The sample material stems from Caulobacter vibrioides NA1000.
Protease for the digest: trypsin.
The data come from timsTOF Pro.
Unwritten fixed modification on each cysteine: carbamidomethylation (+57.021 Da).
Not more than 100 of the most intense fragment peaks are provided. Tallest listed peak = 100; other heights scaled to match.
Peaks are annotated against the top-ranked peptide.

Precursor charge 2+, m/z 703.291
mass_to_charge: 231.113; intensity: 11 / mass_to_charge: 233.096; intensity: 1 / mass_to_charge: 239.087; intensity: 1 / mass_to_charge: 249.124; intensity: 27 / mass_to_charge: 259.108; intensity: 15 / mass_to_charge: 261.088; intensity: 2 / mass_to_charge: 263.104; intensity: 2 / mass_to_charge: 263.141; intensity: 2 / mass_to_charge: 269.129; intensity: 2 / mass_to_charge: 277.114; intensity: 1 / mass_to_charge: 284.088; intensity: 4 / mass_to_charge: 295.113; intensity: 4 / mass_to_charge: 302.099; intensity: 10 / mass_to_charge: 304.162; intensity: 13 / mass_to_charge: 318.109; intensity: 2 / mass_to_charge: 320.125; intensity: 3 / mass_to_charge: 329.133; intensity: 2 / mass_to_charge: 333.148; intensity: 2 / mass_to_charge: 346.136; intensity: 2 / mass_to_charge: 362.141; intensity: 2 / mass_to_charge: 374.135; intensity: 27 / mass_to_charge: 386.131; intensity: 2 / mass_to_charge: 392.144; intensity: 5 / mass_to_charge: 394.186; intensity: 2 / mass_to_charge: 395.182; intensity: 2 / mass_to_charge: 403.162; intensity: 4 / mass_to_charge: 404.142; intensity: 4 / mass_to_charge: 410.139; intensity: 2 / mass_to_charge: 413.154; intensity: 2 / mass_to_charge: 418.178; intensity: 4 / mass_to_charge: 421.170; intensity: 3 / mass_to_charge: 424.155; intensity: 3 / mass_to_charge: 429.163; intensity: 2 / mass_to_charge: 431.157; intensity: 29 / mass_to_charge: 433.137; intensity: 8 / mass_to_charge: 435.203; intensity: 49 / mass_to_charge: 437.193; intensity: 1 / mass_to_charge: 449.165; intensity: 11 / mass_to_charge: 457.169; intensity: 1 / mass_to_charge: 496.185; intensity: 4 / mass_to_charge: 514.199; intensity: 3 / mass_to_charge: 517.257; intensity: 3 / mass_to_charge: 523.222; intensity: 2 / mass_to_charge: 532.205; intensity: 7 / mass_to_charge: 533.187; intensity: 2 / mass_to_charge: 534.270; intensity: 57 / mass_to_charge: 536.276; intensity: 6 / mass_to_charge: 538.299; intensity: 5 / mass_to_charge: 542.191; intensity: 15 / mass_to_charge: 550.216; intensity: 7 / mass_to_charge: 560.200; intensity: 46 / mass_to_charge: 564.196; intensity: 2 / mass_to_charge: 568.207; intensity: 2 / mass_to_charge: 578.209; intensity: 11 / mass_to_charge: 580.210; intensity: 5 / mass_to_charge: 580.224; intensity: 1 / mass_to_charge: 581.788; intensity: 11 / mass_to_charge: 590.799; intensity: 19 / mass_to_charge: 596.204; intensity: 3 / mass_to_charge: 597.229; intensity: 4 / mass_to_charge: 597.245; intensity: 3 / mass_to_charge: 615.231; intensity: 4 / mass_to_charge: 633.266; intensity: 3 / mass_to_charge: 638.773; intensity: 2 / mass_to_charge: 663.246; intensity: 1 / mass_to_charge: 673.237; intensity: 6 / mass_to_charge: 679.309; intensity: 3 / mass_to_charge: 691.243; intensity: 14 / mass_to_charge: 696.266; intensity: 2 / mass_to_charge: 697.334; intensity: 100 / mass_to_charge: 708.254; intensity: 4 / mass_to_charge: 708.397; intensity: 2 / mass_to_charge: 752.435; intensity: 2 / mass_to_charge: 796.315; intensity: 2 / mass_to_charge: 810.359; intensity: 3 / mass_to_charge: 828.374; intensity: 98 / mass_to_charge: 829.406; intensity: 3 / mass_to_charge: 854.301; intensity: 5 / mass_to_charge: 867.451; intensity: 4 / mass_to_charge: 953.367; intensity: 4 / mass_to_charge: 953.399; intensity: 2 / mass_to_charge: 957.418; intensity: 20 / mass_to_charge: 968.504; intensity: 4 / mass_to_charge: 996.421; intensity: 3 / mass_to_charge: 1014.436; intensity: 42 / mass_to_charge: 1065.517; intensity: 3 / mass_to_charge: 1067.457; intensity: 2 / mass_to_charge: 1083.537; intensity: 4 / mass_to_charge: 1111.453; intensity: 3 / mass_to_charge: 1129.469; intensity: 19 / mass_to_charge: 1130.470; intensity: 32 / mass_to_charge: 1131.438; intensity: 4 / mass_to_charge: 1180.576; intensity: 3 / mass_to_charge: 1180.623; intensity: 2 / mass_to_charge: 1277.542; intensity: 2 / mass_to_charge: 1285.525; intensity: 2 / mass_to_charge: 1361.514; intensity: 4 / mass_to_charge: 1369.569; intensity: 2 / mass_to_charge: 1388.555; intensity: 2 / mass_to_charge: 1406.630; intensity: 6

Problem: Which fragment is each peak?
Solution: 233.096 int(EM-28), 249.124 a2, 259.108 b2-18, 261.088 int(EM), 263.104 int(FD), 263.141 int(YV), 277.114 b2, 284.088 int(DGE-18), 295.113 int(MY), 302.099 int(DGE), 304.162 y2, 318.109 int(GEM), 320.125 int(FDG), 374.135 b3-18, 392.144 b3, 418.178 y3-17, 421.170 a4, 424.155 int(EMY), 431.157 b4-18, 433.137 int(DGEM), 435.203 y3, 449.165 b4, 523.222 int(EMYV), 534.270 y4, 550.216 a5, 560.200 b5-18, 578.209 b5, 638.773 y10(2+), 691.243 b6-18, 697.334 y5, 810.359 y6-18, 828.374 y6, 854.301 b7-18, 953.367 b8-18, 957.418 y7, 996.421 y8-18, 1014.436 y8, 1111.453 y9-18, 1129.469 y9

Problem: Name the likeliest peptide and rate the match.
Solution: EFDGEMYVMER
Chance of being right: 99%

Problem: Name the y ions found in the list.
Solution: y2, y3, y4, y5, y6, y7, y8, y9 and y10.

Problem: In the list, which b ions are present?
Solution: b2, b3, b4 and b5.

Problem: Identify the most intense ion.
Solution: mz=697.334; ion=y5; description=the last 5 residues (YVMER), charge 1+